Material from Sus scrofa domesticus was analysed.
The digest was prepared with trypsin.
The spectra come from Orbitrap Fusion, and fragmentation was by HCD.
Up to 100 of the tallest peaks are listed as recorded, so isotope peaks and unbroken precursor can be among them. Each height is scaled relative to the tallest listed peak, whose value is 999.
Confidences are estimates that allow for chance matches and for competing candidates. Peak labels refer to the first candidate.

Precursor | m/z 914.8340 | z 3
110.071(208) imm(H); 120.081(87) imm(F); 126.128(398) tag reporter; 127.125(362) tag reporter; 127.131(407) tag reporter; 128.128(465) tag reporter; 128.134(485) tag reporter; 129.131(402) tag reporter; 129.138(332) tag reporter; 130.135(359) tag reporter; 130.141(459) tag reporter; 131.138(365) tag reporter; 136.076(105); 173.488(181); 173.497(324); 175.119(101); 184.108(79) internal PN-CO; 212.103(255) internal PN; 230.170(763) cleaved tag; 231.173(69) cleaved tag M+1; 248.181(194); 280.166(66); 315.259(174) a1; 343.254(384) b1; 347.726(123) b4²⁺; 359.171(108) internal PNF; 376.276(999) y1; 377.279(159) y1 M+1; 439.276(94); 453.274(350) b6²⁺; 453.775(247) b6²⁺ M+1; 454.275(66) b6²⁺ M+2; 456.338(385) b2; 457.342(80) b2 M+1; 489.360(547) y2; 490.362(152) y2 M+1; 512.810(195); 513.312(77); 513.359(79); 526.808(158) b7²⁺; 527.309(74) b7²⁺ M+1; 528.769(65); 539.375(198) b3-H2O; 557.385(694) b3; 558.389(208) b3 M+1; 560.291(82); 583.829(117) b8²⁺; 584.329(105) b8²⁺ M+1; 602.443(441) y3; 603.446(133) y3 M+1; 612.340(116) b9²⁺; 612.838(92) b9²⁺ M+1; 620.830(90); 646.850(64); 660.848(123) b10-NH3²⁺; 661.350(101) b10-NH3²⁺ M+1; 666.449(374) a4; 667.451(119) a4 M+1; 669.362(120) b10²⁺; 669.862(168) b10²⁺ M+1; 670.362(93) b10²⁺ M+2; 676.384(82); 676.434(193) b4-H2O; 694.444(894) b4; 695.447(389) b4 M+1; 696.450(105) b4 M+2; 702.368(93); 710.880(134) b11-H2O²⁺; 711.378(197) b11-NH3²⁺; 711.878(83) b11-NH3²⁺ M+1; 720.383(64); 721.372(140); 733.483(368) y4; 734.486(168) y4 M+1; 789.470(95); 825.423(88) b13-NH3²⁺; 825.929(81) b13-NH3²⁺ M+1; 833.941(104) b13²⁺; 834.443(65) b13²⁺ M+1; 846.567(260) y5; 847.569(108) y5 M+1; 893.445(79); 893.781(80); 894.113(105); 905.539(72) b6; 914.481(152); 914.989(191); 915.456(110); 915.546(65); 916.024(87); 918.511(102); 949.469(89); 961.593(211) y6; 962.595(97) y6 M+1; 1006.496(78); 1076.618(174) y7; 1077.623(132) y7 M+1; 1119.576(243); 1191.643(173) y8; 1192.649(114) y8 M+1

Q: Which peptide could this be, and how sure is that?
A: [+229.1629]-IITHPNFNGNTLDN[+0.9840]DIMLIK[+229.1629]
ID confidence: confident, 99%

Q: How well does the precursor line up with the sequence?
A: Calculated m/z: 914.8349; error: -1.0 ppm.